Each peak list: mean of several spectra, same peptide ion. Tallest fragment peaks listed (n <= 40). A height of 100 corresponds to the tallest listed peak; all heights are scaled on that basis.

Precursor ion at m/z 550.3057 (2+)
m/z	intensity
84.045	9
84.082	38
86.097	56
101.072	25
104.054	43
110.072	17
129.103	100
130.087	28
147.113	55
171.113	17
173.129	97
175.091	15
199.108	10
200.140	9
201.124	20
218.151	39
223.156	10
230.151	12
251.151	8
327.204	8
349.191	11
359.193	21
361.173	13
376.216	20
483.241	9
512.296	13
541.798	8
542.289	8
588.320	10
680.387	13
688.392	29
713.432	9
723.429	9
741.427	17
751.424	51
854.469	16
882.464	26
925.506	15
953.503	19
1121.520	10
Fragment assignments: y_1-H2O (129.103) | immonium L/I (86.097) | y_1 (147.113) | b_7 (751.424) | immonium M (104.054) | y_2 (218.151) | immonium K-NH3 (84.082) | y_1-NH3 (130.087) | b_8 (882.464) | immonium Q (101.072) | y_2-NH3 (201.124) | b_7++ (376.216) | b_9 (953.503) | a_8 (854.469) | a_9 (925.506) | b_6 (680.387) | b_4 (512.296) | y_3 (349.191) | y_6 (588.320) | a_7 (723.429) | immonium Q-NH3 (84.045) | y_2-H2O (200.140) | prec-NH3++ (541.798)
Ranked matches:
1. NRQLPAAMAK (confidence 99%)
Mods: none | Monoisotopic mass: 1098.5968 Da | Share of listed intensity explained: 67% | Organism: Escherichia coli | Order taken from the database: N1-L4, P5-A6

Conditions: The biological source of the sample is Escherichia coli. Fragmentation = HCD.